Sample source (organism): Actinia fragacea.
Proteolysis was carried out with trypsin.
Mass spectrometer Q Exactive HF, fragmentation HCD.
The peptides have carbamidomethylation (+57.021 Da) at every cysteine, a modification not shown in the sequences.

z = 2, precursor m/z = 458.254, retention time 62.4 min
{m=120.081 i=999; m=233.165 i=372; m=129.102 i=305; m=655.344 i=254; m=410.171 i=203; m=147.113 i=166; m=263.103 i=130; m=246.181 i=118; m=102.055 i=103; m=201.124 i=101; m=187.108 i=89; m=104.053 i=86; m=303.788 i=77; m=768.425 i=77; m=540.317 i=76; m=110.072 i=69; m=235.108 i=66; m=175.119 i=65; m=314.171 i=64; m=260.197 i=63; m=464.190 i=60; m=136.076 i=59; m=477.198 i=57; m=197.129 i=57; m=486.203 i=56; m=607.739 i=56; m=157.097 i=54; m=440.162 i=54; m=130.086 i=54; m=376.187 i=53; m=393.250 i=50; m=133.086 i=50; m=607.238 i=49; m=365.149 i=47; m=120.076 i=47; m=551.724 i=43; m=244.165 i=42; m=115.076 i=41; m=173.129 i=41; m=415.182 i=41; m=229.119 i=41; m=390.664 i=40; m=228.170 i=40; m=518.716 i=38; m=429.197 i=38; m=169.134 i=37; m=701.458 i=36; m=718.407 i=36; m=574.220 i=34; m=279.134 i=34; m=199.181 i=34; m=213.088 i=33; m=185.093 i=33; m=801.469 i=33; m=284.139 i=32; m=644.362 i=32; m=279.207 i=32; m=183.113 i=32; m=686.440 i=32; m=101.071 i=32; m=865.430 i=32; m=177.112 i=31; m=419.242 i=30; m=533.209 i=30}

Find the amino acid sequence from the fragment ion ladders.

Neutral mass 914.493 Da (precursor m/z 458.254, 2+).

y ladder as read from the C-terminus, with water plus a proton (19.018) as the base:
y1 147.113: +128.095 = K
y2 246.181: +99.068 = V
y3 393.250: +147.069 = F
y4 540.317: +147.067 = F
y5 655.344: +115.027 = D
y6 768.425: +113.081 = L/I
Beyond the last y ion, up to the whole peptide (MH+): 147.08 = F

It matches FIDFFVK, which is 914.490 Da by calculation. Telling L from I takes more than these masses.

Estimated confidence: confident
Assignments: {"120.081": "F immonium", "233.165": "a2", "129.102": "y1-H2O", "655.344": "y5", "410.171": "DFF internal", "147.113": "y1", "263.103": "DF internal", "246.181": "y2", "201.124": "ID-CO internal", "768.425": "y6", "540.317": "y4", "235.108": "DF-CO internal", "130.086": "y1-NH3", "376.187": "b3", "393.250": "y3", "229.119": "ID internal", "228.170": "y2-H2O"}